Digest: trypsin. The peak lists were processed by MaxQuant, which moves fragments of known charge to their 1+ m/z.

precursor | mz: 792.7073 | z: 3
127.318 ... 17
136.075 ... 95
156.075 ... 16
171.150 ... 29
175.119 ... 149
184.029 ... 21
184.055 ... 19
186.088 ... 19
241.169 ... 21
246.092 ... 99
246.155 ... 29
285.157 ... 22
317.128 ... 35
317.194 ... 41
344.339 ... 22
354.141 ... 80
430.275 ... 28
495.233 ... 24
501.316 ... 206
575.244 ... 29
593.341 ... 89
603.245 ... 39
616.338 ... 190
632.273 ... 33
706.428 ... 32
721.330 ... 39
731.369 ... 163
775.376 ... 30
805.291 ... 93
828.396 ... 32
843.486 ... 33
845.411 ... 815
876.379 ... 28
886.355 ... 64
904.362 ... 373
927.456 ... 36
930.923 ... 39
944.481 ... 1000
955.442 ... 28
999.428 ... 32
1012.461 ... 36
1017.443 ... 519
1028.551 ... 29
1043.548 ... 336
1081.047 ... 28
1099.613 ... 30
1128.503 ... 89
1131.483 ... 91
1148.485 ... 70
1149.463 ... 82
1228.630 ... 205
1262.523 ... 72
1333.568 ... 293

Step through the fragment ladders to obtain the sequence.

For the precursor at m/z 792.7073 in charge state 3+, the neutral mass is 2375.100 Da.

y ladder (C-terminus first), start = water + proton (19.018):
y1 175.119: +156.101 = R
y2 246.155: +71.036 = A
y3 317.194: +71.039 = A
y4 430.275: +113.081 = L/I
y5 501.316: +71.041 = A
y6 616.338: +115.022 = D
y7 731.369: +115.031 = D
y8 845.411: +114.042 = N
y9 944.481: +99.070 = V
y10 1043.548: +99.067 = V
y ion 1228.630: +185.082 = maybe A + N, or G + Q; order not shown
Remaining mass between the last y ion and MH+: 1147.48 = a gap of unknown composition

The b-ion series, read from the N-terminus, with a start of 1.007 (one proton):
b ion 805.291: +804.284 = a gap of unknown composition
b ion 904.362: +99.071 = V
b ion 1017.443: +113.081 = L/I
b ion 1148.485: +131.042 = M
b ion 1262.523: +114.038 = perhaps N, or G + G
b ion 1333.568: +71.045 = A

So far the sequence reads {804.284}VLM{114.038}AVVNDDALAAR, with masses in place of the unread parts. L stands for leucine or isoleucine, which have the same mass.

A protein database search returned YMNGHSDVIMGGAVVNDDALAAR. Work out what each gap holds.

- YMNGHSD: calculated 804.286, observed 804.284
- GG: calculated 114.043, observed 114.038
The whole peptide comes to 2375.100 Da, against 2375.100 measured.

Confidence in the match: 0.99
Peaks accounted for:
944.481 → y(9)
845.411 → y(8)
1017.443 → b(9)
904.362 → b(8)
1043.548 → y(10)
1333.568 → b(13)
501.316 → y(5)
1228.630 → y(13)
616.338 → y(6)
731.369 → y(7)
175.119 → y(1)
246.092 → internal MN
136.075 → immonium Y
805.291 → b(7)
1262.523 → b(12)
1148.485 → b(10)
886.355 → b(8)-18
317.194 → y(3)
927.456 → y(9)-17
317.128 → internal MGGA
999.428 → b(9)-18
828.396 → y(8)-17
246.155 → y(2)
430.275 → y(4)
285.157 → internal GGAV
186.088 → internal GGA